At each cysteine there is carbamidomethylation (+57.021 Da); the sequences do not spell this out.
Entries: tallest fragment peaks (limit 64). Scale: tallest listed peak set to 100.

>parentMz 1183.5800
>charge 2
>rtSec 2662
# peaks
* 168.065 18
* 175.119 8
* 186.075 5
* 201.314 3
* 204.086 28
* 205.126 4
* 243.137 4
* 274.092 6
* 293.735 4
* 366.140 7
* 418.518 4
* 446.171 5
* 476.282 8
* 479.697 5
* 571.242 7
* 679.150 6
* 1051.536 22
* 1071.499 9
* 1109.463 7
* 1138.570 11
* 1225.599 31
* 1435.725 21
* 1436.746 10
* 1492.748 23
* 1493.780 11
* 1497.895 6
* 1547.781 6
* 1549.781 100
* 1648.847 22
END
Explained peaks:
175.119 y1
476.282 y4
1051.536 y11
1138.570 y12
1225.599 y13
1435.725 y15
1492.748 y16
1549.781 y17
1648.847 y18
571.242 b8-H2O
Likeliest peptide: ASASGSGAQVGGPISSGSSASSVTVTR at M+1 (confidence 75%); else ASASGSGAQ[Deamidated]VGGPISSGSSASSVTVTR (confidence 15%)
From protein: Prelamin-A/C (LMNA, P02545); Residues: 598-624; Protein's organism: Homo sapiens

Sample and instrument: Species sampled: Homo sapiens. Recorded for this sample: material: lymph node metastasis tissue; clinical group: metastatic melanoma; extract: tryptic peptides, SCX fractionated; method: nano-LC C18, Q Exactive top10 DDA; fraction: SCX fraction 40 mM KCl. Digestion of the proteins employed trypsin. Ions fragmented via HCD.